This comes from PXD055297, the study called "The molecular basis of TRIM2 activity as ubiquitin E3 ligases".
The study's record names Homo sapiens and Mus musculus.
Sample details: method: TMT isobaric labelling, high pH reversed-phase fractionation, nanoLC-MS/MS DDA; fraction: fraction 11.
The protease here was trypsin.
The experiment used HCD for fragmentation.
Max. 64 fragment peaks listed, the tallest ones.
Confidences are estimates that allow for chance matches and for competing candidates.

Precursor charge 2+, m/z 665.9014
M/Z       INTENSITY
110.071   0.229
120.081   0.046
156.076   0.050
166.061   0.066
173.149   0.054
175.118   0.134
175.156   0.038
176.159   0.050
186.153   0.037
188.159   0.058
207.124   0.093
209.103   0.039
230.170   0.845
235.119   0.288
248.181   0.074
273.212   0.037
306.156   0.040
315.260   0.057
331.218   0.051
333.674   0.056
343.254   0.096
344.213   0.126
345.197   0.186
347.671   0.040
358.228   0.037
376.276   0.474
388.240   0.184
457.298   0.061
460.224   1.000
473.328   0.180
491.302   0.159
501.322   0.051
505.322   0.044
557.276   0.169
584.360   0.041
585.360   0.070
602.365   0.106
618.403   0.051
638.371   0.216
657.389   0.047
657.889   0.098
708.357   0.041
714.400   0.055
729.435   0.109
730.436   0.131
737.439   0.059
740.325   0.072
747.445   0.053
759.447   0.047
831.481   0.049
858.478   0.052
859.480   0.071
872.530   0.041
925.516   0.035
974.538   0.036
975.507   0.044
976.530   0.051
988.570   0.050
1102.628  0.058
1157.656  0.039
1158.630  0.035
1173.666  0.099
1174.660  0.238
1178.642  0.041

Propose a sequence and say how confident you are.
[TMT6plex]-LGTIDEPK[TMT6plex]
Certainty: 98%

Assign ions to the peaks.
{"tag ion": 230.170, "a1": 315.260, "b1": 343.254, "y1": 376.276, "y2": 473.328, "b3": 501.322, "y3-H2O": 584.360, "y3": 602.365, "p-NH3²⁺": 657.389, "b5": 729.435, "b6": 858.478}

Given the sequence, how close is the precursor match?
Theory gives m/z 665.9028; the error is then -2.0 ppm.

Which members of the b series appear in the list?
b1, b3, b5 and b6.

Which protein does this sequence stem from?
X-linked retinitis pigmentosa GTPase regulator (Rpgr, Q9R0X5, Mus musculus), residues 369 to 376.

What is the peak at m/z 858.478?
m/z 858.478 is due to b6, that is, the first 6 residues (LGTIDE), charge 1+.